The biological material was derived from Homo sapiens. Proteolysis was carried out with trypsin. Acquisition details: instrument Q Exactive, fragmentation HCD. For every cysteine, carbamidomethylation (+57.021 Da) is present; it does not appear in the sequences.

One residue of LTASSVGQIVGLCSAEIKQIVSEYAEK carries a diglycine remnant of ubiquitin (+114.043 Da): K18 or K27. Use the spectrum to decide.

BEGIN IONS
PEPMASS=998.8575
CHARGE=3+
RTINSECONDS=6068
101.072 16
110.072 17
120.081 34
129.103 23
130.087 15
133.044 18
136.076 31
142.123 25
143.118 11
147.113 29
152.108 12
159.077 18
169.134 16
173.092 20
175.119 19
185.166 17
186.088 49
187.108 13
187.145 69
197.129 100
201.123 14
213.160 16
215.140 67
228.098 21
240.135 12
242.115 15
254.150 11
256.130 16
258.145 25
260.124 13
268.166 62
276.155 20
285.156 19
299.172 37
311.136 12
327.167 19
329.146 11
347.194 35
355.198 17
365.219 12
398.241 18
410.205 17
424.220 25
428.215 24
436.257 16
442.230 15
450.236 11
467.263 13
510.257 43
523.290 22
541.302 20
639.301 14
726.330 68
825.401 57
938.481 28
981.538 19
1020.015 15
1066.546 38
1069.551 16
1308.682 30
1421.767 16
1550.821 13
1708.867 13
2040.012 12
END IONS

y4+ at 510.257, y6+ at 726.330 and y7+ at 825.401 can be explained by K18 but not by K27. K18 is the modified position, so the peptide reads LTASSVGQIVGLCSAEIK[GG]QIVSEYAEK.

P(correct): 99%
Peak labels:
b2-H2O+ 197.129
a2+ 187.145
y6+ 726.330
b2+ 215.140
b3-H2O+ 268.166
y7+ 825.401
internal GQ 186.088
y4+ 510.257
y9+ 1066.546
internal GQI 299.172
y3+ 347.194
immonium Y 136.076
y10+ 1308.682
y1+ 147.113
y8+ 938.481
y2-H2O+ 258.145
y1-H2O+ 129.103
internal TA 173.092
b6-H2O+ 541.302
y2+ 276.155
internal VGQ 285.156
internal VGQI 398.241
internal AS 159.077
immonium C(cam) 133.044
b4-H2O+ 355.198
internal IV-CO 185.166
internal IV 213.160
y18++ 1069.551
immonium Q 101.072
y11+ 1421.767
y17++ 1020.015
y1-NH3+ 130.087
b5-H2O+ 442.230
internal TAS-H2O 242.115
y5+ 639.301
y12+ 1550.821
internal SV 187.108
y14+ 1708.867
internal TAS 260.124